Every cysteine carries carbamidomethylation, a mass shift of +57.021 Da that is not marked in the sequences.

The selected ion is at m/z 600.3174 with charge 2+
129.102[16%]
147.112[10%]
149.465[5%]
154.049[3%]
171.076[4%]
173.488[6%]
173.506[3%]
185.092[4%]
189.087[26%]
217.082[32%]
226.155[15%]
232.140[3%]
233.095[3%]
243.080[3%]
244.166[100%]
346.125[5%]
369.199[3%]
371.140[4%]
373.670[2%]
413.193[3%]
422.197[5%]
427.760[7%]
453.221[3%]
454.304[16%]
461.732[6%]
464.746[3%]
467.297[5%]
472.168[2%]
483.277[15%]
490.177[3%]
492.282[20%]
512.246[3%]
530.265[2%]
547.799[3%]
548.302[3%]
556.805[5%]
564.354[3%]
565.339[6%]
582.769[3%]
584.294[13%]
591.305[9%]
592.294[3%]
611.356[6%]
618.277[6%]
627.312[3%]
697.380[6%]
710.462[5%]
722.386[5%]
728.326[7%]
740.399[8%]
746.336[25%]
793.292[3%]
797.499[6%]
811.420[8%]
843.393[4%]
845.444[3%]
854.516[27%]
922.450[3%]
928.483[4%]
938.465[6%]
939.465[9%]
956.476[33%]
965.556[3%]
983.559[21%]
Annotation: 244.166 is y2, 956.476 is b9, 217.082 is b2, 854.516 is y8, 189.087 is a2, 746.336 is b7, 983.559 is y9, 492.282 is y9++, 129.102 is y1-H2O, 454.304 is y4, 483.277 is y9-H2O++, 226.155 is y2-H2O, 147.112 is y1, 591.305 is precursor-H2O++, 728.326 is b7-H2O, 427.760 is y8++, 618.277 is b6, 938.465 is b9-H2O, 797.499 is y7, 565.339 is y5-NH3, 346.125 is b3, 422.197 is b8++, 710.462 is y6, 556.805 is y10++, 467.297 is internal-KQPL, 928.483 is a9, 843.393 is b8, 548.302 is y10-H2O++ isotope, 965.556 is y9-H2O, 547.799 is y10-H2O++, 490.177 is b5, 413.193 is b8-H2O++, 472.168 is b5-H2O, 373.670 is b7++
Top hit: SEEGSKQPLPK (confident)
Chemical formula: C51H86N14O19; Theoretical neutral mass: 1198.6194 Da; Precursor error: +0.7 ppm; Explained intensity: 77%; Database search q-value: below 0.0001; Protein match: Tyrosine-protein kinase HCK (Hck, P08103); Position in protein: 345-355; Precursor neutral mass: 1198.620 Da; Residues the ladder does not order: none
Likely also present: EMQNLSQHGR, charge 2, m/z 600.28; its peaks: 232.140 is y2, 369.199 is y3, 584.294 is y5, 697.380 is y6, 811.420 is y7

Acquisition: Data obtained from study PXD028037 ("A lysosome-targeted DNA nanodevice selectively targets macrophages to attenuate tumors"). organism=Mus musculus. The digesting enzyme was trypsin. Data were collected with HCD fragmentation on Orbitrap Fusion Lumos.